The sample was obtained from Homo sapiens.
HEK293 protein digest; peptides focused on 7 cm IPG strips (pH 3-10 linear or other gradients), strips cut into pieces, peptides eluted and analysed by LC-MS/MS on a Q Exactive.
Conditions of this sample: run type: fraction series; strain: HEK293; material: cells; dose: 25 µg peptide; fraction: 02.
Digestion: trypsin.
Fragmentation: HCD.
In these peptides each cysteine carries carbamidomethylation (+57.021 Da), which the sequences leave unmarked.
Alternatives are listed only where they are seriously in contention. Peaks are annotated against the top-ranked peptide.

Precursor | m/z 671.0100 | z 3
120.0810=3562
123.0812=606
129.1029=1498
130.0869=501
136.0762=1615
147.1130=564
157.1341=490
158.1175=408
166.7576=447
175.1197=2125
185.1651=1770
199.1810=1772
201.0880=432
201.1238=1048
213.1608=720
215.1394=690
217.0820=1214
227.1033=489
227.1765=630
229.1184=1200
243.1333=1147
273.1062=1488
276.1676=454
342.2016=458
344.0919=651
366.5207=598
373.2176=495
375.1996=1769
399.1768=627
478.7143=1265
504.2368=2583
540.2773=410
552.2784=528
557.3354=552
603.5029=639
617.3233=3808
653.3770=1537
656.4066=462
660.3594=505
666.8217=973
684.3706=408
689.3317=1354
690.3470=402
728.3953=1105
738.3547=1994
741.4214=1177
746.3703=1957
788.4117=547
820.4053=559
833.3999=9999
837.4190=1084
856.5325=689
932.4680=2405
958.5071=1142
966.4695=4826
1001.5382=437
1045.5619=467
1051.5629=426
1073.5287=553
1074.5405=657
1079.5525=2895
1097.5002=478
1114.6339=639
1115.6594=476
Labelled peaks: 120.0810 (imm. F); 175.1197 (y1); 185.1651 (internal IV-CO); 201.0880 (internal EA); 201.1238 (internal VQ[+0.9840]-CO); 213.1608 (internal IV); 215.1394 (internal EI-CO); 217.0820 (internal SE); 227.1033 (internal PE); 229.1184 (internal VQ[+0.9840]); 243.1333 (internal EI); 342.2016 (internal EIV); 375.1996 (y3); 399.1768 (b3); 504.2368 (y4); 540.2773 (b9^2+); 617.3233 (y5); 689.3317 (b12-NH3^2+); 738.3547 (b6); 746.3703 (y6); 820.4053 (b7-NH3); 833.3999 (y7); 837.4190 (b7); 932.4680 (y8); 966.4695 (b8); 1045.5619 (y9); 1051.5629 (a9); 1079.5525 (b9)
Candidate sequences:
1) FNHPEIVQ[+0.9840]LVSELEAER | 99%
Mods: deamidation on Q8 | Chemical formula: C89H139N23O30 | Backbone bonds with an ion: 11 of 16 | Taxon: Homo sapiens | Precursor neutral mass: 2010.008 Da